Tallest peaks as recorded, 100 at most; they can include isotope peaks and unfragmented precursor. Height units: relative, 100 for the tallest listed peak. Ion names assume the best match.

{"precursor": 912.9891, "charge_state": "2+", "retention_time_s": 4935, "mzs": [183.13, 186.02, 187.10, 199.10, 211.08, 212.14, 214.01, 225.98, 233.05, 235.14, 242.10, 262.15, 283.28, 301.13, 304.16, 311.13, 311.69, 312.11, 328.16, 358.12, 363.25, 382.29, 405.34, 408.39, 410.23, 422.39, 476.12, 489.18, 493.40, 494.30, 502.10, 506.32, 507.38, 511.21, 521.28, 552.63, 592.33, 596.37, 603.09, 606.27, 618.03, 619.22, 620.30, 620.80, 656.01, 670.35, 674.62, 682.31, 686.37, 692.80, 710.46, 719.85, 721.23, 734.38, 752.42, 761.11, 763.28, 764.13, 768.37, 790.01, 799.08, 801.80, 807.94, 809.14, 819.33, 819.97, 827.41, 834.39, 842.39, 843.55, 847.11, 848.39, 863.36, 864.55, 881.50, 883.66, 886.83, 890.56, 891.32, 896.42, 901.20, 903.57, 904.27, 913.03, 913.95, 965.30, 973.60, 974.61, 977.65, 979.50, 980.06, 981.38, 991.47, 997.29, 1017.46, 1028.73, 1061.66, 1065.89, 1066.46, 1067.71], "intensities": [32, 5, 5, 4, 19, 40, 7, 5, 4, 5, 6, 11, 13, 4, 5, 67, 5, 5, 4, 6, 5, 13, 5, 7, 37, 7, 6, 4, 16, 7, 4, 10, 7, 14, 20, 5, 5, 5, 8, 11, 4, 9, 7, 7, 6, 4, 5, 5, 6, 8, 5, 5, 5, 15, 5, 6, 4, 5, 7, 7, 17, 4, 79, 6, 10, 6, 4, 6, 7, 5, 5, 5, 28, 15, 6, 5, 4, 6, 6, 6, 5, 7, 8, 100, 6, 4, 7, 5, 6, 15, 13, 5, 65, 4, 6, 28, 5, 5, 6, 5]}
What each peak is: 304.16 y2+ +ER | 506.32 y4+ +TT | 619.22 y5+ +I | 734.38 y6+ +D | 863.36 y7+ +E | 991.47 y8+ +Q | 807.94 y14++ | 211.08 b2+ +PL | 521.28 b5+ +PNV | 834.39 b8+ +VTL | 489.18 y4-NH3+ | 799.08 y14-H2O++ | 183.13 a2+ | 592.33 a6+ | 904.27 parent-H2O++
Possible peptides:
1. PLPNVVTLQEDITTER, high, 99%
PTMs: none | Formula: C79H133N21O28 | Calculated mass: 1823.9629 Da | Bond coverage: 8 of 15 | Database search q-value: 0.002 | Source protein: pre-rRNA 2'-O-ribose RNA methyltransferase FTSJ3 (Ftsj3, Q9DBE9) | Taxon: Mus musculus | Observed mass: 1823.964 Da

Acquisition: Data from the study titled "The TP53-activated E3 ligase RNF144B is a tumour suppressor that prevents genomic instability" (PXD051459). This one is from Mus musculus. Recorded for this sample: material: oncogene-expressing (E1A, HRas G12V) mouse embryonic fibroblasts; genotype: control shRNA (Renilla); medium: DMEM with 10% FBS. The sample was digested using trypsin. Instrument: Orbitrap Eclipse; fragmentation: HCD. Fragment masses are of low resolution, good to about 0.5 m/z.